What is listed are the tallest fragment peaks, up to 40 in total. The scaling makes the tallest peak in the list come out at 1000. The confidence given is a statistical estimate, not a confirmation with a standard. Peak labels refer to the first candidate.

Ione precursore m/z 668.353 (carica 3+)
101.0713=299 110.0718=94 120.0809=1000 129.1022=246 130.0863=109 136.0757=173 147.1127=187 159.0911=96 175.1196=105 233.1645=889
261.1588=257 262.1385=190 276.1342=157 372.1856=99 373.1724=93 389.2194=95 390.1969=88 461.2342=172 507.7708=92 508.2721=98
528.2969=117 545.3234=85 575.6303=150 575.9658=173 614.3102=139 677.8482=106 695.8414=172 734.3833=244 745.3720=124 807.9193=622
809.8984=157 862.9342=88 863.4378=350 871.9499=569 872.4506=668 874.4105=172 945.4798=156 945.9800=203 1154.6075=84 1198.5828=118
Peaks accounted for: 147.1127 -> y1, 262.1385 -> y2, 390.1969 -> y3, 461.2342 -> y4, 1198.5828 -> y10, 677.8482 -> y11++, 734.3833 -> y12++, 807.9193 -> y13++, 871.9499 -> y14++, 945.4798 -> y15++, 261.1588 -> b2, 389.2194 -> b3, 129.1022 -> y1-H2O, 130.0863 -> y1-NH3, 373.1724 -> y3-NH3, 863.4378 -> y14-NH3++, 372.1856 -> b3-NH3, 862.9342 -> b14-NH3++, 233.1645 -> a2, 276.1342 -> internal FQ, 101.0713 -> immonium Q, 120.0809 -> immonium F, 872.4506 -> y14++ 13C, 945.9800 -> y15++ 13C
Top hit: LFQFLRPQQQQQAQDK
Probability: 99%
Chemical formula: C89H139N27O26
Calculated mass: 2002.0385 Da
Bond coverage: 10 of 15
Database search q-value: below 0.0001
Protein's organism: Mus musculus
Measured neutral mass: 2002.037 Da

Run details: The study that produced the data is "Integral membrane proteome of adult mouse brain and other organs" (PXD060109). Sample species: Mus musculus. Label-free quantitative proteomics of integral membrane fractions from brain and other organs of adult wild-type mice, used to compare the abundance of calcium transport systems (PMCA, NCX, SERCA) across tissues. There is one run per tissue. Sample conditions: genotype: wild type; material: spleen; extract: integral membrane fraction (carbonate-extracted); time: adult. The proteins had been digested by trypsin.